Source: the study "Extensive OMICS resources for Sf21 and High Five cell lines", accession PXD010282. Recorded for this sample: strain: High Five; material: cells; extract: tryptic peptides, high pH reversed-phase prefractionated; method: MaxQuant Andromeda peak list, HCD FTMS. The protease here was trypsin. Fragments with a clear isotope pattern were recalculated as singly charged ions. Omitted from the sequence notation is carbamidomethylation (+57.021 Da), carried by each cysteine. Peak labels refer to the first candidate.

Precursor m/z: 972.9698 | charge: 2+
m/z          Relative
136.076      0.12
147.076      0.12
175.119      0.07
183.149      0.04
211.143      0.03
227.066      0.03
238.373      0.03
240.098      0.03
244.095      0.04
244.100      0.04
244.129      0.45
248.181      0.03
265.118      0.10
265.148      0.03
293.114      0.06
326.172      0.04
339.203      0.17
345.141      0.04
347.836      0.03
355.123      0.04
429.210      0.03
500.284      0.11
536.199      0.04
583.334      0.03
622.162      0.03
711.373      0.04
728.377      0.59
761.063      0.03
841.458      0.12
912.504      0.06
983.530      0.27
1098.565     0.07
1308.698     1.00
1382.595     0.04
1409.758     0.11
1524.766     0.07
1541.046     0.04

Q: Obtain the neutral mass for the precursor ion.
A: Take the m/z, subtract 1.00728, multiply what remains by 2, and you get 1943.925 Da.

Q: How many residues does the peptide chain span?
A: Its length is 17 residues.

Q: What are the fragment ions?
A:
175.119  y1 +R
500.284  y4 +PLD
728.377  y6 +PM
841.458  y7 +L
912.504  y8 +A
983.530  y9 +A
1098.565  y10 +D
1308.698  y12 +PI
1409.758  y13 +T
1524.766  y14 +D
293.114  b2 +YE
536.199  b4 +QD
265.118  a2
183.149  int PI-CO
211.143  int PI
244.095  int QD
326.172  int PID
345.141  int QDT
136.076  imm. Y

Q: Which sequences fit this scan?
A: YEQDTPIDAALPMPLDR
Confidence: near certain, 99%
Next best: none close